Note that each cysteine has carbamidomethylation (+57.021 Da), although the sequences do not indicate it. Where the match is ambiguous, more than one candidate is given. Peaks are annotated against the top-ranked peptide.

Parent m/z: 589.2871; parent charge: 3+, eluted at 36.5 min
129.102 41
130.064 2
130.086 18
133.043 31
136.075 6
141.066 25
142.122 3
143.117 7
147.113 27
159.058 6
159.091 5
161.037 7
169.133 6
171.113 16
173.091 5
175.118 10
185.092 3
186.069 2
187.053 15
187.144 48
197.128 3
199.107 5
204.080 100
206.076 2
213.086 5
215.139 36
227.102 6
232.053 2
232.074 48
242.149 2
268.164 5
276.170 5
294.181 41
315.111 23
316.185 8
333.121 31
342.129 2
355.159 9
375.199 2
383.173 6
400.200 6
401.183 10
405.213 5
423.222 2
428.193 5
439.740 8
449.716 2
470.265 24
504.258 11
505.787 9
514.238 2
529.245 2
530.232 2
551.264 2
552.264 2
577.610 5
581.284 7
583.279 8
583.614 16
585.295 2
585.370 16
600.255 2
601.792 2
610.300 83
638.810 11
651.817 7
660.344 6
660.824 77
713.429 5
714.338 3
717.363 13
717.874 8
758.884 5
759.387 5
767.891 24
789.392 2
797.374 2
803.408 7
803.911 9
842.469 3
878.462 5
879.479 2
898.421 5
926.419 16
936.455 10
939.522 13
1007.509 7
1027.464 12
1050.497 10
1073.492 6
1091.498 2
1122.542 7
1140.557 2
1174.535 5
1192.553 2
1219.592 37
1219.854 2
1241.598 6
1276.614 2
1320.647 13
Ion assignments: 129.102 -> y1-H2O, 130.086 -> y1-NH3, 133.043 -> a1, 147.113 -> y1, 171.113 -> int(TP-CO), 173.091 -> int(AT), 185.092 -> int(PD-CO), 187.144 -> int(TI-CO), 197.128 -> int(TI-H2O), 199.107 -> int(TP), 204.080 -> a2, 213.086 -> int(PD), 215.139 -> int(TI), 232.074 -> b2, 276.170 -> y2-H2O, 294.181 -> y2, 315.111 -> b3-H2O, 316.185 -> int(TIT), 333.121 -> b3, 342.129 -> int(PDE), 405.213 -> y3-H2O, 423.222 -> y3, 428.193 -> b4-H2O, 439.740 -> y7++, 504.258 -> y8++, 529.245 -> b5-H2O, 552.264 -> y4, 583.279 -> parent-H2O+++, 583.614 -> parent-NH3+++, 601.792 -> y10-NH3++, 610.300 -> y10++, 651.817 -> y11-H2O++, 660.824 -> y11++, 717.363 -> y12++, 758.884 -> y13-H2O++, 759.387 -> y13-H2O++ iso1, 767.891 -> y13++, 803.408 -> y14++, 803.911 -> y14++ iso1, 878.462 -> y7, 1007.509 -> y8, 1122.542 -> y9, 1219.592 -> y10, 1320.647 -> y11
Ranked matches:
1. CATITPDEARVEEFK, 99%
PTMs: only the fixed ones
Precursor mass error: +2.4 ppm
Intensity explained: 71%
Bonds covered: 12 of 14
From protein: Isocitrate dehydrogenase [NADP], mitochondrial (IDH2, P48735)
Species: Homo sapiens
Order taken from the database: A9-V11

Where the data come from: The sample was obtained from Homo sapiens. Sample conditions: strain: M9-ENL1; material: cell lysate; extract: neutravidin pull-down with biotinylated micheliolide probe. Proteolytic enzyme: trypsin. Mass spectrometer: Q Exactive Plus. Fragmentation method: HCD.